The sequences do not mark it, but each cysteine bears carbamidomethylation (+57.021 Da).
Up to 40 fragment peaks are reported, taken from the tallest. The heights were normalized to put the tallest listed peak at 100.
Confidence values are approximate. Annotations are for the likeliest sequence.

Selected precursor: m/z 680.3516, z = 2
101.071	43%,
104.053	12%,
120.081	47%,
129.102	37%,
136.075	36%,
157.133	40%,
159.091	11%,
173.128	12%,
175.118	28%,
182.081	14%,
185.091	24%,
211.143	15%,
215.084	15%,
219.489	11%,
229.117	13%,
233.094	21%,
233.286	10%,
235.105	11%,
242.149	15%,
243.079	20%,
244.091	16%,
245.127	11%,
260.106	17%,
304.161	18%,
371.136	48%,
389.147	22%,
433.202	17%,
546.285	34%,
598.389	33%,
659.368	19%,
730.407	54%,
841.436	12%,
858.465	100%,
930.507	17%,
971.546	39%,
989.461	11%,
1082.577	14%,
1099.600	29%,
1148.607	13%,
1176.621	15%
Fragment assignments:
- 175.118: y1
- 304.161: y2
- 433.202: y3
- 546.285: y4
- 659.368: y5
- 730.407: y6
- 858.465: y7
- 971.546: y8
- 1099.600: y9
- 389.147: b3
- 841.436: y7-NH3
- 1082.577: y9-NH3
- 243.079: b2-H2O
- 371.136: b3-H2O
- 233.094: a2
- 242.149: internal QI
- 260.106: internal MQ
- 101.071: immonium Q
- 104.053: immonium M
Possible sequences: {"EMQIQALLEER": 0.99}
PTMs: none
Formula: C57H98N16O20S
Mass error: +1.7 ppm
Matched intensity: 58%

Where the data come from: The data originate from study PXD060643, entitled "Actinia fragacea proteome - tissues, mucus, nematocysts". Sample origin: Actinia fragacea. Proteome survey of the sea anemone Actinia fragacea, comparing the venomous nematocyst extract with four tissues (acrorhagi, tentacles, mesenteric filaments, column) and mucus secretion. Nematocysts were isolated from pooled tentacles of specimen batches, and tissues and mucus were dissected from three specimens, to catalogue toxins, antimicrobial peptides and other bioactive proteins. Sample conditions: extract: SDT buffer protein extract, trypsin digest. Proteins were proteolysed with trypsin. MS/MS acquired on Q Exactive HF.